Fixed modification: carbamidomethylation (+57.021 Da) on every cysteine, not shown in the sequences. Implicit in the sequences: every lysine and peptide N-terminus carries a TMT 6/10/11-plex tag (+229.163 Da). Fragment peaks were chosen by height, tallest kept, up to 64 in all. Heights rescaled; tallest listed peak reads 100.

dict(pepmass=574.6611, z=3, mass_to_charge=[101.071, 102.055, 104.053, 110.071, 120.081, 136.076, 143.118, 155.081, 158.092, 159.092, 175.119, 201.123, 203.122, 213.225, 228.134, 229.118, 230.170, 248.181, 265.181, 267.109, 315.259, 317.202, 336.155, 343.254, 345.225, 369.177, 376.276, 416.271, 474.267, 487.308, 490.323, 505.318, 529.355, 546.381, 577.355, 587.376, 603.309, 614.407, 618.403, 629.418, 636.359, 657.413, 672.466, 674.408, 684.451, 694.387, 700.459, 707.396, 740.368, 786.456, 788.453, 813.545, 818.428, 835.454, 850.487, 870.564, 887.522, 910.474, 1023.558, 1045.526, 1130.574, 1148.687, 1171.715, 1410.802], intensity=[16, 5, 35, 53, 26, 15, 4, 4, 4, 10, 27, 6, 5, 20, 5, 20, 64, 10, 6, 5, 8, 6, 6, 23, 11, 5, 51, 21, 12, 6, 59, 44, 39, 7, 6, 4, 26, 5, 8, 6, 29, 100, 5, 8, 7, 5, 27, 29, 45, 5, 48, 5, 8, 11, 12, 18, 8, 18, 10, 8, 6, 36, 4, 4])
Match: SVLQMVQAMEK - high, 99%
Mods: only the fixed ones
Molecular formula: C69[13C]8H134N16[15N]2O21S2
Theoretical neutral mass: 1720.9621 Da
Mass error: -0.4 ppm
Matched intensity: 46%
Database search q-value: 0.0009
Species: Homo sapiens
Neutral mass: 1720.961 Da
Cleavage: one end was not made by the enzyme
Residues the ladder does not order: none
Fragment annotation: y1 at 376.276 | y2 at 505.318 | y3 at 636.359 | y4 at 707.396 | y5 at 835.454 | b1 at 317.202 | b2 at 416.271 | b3 at 529.355 | b4 at 657.413 | b5 at 788.453 | b6 at 887.522 | y2-H2O at 487.308 | y5-NH3 at 818.428 | y10-H2O^2+ at 694.387 | a4 at 629.418 | imm. Q at 101.071 | imm. E at 102.055 | imm. M at 104.053 | cleaved tag at 230.170

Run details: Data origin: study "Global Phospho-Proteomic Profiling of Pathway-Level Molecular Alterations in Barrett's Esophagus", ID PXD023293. Taxon: Homo sapiens. Experimental condition: material: esophageal biopsy; multiplexed: Barrett's esophagus, paired adjacent normal and non-Barrett's control biopsies. The digest was prepared with trypsin. The experiment used Q Exactive HF-X as its mass spectrometer. Charge deconvolution was applied to those fragments whose charge was readable.